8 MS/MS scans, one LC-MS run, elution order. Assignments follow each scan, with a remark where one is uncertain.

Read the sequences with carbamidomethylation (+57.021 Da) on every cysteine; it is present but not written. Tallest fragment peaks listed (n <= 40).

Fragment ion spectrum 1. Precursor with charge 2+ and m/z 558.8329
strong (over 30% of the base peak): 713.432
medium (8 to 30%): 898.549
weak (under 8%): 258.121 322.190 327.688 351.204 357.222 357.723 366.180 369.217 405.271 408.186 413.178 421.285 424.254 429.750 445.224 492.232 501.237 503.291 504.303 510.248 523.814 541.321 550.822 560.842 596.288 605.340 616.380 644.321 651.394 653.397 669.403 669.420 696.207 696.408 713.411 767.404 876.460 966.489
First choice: not identified

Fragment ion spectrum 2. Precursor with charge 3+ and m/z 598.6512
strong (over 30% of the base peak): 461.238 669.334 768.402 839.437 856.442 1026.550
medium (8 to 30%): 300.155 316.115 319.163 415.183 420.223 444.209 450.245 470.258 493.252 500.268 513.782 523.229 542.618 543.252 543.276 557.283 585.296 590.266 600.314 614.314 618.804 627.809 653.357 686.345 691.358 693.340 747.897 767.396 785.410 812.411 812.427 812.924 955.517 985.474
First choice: not identified

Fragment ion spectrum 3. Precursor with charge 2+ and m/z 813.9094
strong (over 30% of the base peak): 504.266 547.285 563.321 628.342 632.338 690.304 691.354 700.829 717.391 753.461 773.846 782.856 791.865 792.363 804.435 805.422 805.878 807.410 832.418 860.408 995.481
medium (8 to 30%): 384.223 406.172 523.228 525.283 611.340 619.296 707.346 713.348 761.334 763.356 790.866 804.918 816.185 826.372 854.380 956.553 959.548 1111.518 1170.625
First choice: LIYNQYDGIGEVSR
Estimated confidence: 0.90
Elemental formula: C72H111N19O24
Intensity explained: 27%
Interpreted peaks:
406.172 → internal YNQ
547.285 → y5
619.296 → y11^2+
632.338 → b5
700.829 → y12^2+
717.391 → y7
832.418 → y8
995.481 → y9

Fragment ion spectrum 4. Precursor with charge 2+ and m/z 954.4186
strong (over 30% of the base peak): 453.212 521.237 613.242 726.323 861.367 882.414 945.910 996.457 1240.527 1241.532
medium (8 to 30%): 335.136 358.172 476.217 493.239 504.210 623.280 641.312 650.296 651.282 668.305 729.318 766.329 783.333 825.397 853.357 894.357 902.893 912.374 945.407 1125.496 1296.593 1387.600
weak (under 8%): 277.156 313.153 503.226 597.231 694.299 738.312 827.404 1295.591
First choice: none found

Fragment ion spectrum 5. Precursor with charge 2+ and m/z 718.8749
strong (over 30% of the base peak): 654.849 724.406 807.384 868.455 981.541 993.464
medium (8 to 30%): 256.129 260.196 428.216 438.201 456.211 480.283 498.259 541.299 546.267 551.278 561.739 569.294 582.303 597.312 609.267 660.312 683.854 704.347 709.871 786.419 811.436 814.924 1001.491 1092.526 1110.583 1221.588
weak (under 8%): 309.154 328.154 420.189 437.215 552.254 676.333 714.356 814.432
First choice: no peptide assigned

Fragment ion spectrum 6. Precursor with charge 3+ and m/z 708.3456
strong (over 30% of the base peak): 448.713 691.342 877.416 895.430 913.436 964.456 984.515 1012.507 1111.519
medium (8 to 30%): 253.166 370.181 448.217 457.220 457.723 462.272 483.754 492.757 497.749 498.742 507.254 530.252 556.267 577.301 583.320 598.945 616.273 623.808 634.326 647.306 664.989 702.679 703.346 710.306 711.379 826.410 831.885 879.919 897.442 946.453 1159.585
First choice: unidentified

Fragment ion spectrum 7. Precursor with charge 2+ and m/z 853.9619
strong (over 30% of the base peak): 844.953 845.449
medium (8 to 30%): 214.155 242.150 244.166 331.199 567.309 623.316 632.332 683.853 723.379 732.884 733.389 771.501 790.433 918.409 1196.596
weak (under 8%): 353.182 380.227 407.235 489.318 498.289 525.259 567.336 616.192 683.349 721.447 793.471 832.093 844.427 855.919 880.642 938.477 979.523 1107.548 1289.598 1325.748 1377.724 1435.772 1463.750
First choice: unassigned

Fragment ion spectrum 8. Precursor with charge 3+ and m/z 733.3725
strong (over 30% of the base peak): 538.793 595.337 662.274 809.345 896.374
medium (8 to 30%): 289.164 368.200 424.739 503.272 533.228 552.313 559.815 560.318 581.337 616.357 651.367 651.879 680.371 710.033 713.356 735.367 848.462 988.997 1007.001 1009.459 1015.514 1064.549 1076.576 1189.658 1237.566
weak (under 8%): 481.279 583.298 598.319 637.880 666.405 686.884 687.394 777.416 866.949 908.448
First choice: FLMECQSLLDETTSVRIR
Estimated confidence: 0.75
Interpreted peaks:
481.279 → y8^2+
538.793 → y9^2+
595.337 → y10^2+
651.879 → y11^2+
686.884 → y12-NH3^2+
809.345 → b6
896.374 → b7
1009.459 → b8
1076.576 → y9
1189.658 → y10
1237.566 → b10

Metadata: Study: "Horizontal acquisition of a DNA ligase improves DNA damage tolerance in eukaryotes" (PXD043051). The sample analysed here came from Adineta vaga. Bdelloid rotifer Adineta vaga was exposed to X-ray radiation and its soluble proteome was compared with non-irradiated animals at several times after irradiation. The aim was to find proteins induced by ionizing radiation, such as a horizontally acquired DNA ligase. Experimental condition: material: whole animal soluble protein extract. Protein cleavage by trypsin. The mass spectrometer was timsTOF Pro.